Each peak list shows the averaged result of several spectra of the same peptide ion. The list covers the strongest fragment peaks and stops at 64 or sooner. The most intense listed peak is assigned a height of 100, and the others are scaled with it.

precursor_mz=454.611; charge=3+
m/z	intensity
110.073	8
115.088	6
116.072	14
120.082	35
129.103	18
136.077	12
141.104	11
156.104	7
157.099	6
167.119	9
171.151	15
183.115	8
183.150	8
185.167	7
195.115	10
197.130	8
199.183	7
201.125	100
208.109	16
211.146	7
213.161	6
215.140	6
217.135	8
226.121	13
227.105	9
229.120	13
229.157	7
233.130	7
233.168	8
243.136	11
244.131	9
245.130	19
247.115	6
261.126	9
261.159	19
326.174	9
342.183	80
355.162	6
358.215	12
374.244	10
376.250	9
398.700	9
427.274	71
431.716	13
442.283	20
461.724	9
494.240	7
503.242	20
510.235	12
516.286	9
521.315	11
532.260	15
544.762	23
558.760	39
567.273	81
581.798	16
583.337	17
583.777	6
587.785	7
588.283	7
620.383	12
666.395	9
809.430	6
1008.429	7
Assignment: VGVPYIIVFLNK
ID confidence: probable
Modifications: none; Formula: C68H108N14O15
Peaks accounted for:
| m/z | ion |
|---|---|
| 120.082 | F immonium |
| 129.103 | a(2) |
| 136.077 | Y immonium |
| 157.099 | b(2) |
| 244.131 | y(2)-NH3 |
| 261.159 | y(2) |
| 374.244 | y(3) |
| 516.286 | b(5) |
| 521.315 | y(4) |
| 620.383 | y(5) |

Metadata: Taxonomy: Escherichia coli. Fragmentation | HCD.